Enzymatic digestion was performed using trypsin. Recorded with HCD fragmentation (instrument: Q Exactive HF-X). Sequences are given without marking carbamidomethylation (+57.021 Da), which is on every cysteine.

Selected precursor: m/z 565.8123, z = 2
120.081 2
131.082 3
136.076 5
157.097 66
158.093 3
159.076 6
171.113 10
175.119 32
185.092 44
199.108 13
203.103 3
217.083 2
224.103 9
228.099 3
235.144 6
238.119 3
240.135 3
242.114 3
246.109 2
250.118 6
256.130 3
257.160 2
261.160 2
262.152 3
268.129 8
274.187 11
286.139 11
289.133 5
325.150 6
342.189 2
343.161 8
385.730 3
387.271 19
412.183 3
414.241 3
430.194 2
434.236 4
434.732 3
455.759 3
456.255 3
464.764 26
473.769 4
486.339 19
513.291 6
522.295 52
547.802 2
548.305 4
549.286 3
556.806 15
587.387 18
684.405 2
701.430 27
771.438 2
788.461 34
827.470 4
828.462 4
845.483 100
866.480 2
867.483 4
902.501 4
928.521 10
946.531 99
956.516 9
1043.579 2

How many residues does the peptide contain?
It contains 11 residues.

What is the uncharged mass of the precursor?
First m/z − 1.00728, then × 2: 1129.610 Da.

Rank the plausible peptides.
1. SPTGSNTVLVR	very high, 99%

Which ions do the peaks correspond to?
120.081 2 none
131.082 3 int TG-28
136.076 5 none
157.097 66 a2
158.093 3 y1-17
159.076 6 int TG
171.113 10 int PT-28
175.119 32 y1
185.092 44 b2
199.108 13 int PT
203.103 3 none
217.083 2 none
224.103 9 none
228.099 3 int TGS-18
235.144 6 none
238.119 3 int PTG-18
240.135 3 none
242.114 3 none
246.109 2 int TGS
250.118 6 none
256.130 3 int PTG
257.160 2 y2-17
261.160 2 none
262.152 3 none
268.129 8 b3-18
274.187 11 y2
286.139 11 b3
289.133 5 none
325.150 6 b4-18
342.189 2 none
343.161 8 b4
385.730 3 y7-18^2+
387.271 19 y3
412.183 3 b5-18
414.241 3 y8-18^2+
430.194 2 b5
434.236 4 none
434.732 3 none
455.759 3 none
456.255 3 none
464.764 26 y9-18^2+
473.769 4 y9^2+
486.339 19 y4
513.291 6 y10-18^2+
522.295 52 y10^2+
547.802 2 none
548.305 4 none
549.286 3 none
556.806 15 parent-18^2+
587.387 18 y5
684.405 2 y6-17
701.430 27 y6
771.438 2 y7-17
788.461 34 y7
827.470 4 y8-18
828.462 4 y8-17
845.483 100 y8
866.480 2 none
867.483 4 none
902.501 4 none
928.521 10 y9-18
946.531 99 y9
956.516 9 none
1043.579 2 y10